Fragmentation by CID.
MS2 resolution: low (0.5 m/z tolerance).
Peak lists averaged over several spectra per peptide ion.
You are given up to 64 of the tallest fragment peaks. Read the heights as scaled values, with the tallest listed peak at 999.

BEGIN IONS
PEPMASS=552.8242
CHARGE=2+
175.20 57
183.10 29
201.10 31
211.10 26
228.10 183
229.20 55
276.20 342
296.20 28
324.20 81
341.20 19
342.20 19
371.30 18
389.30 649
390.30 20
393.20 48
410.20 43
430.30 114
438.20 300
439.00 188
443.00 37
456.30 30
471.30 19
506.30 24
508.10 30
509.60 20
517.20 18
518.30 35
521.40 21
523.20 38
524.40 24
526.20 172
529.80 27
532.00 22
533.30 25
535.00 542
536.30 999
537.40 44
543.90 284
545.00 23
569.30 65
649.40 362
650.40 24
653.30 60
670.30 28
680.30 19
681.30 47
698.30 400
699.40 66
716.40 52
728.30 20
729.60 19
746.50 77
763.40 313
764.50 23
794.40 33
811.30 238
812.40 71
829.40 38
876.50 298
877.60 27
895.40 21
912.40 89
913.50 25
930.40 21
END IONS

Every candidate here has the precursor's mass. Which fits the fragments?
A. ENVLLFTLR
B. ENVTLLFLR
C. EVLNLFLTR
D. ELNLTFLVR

Select C (EVLNLFLTR). The matched b and y ions number 8 for A, 3 for B, 15 for C and 2 for D.

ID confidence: 0.99
Annotation: 175.20 y1 | 201.10 a2 | 211.10 b2-H2O | 276.20 y2 | 324.20 b3-H2O | 342.20 b3 | 389.30 y3 | 390.30 y3 13C | 438.20 b4-H2O | 456.30 b4 | 518.30 y4-H2O | 536.30 y4 | 537.40 y4 13C | 543.90 parent-H2O++ | 569.30 b5 | 649.40 y5 | 650.40 y5 13C | 698.30 b6-H2O | 716.40 b6 | 746.50 y6-NH3 | 763.40 y6 | 764.50 y6 13C | 829.40 b7 | 876.50 y7 | 877.60 y7 13C | 912.40 b8-H2O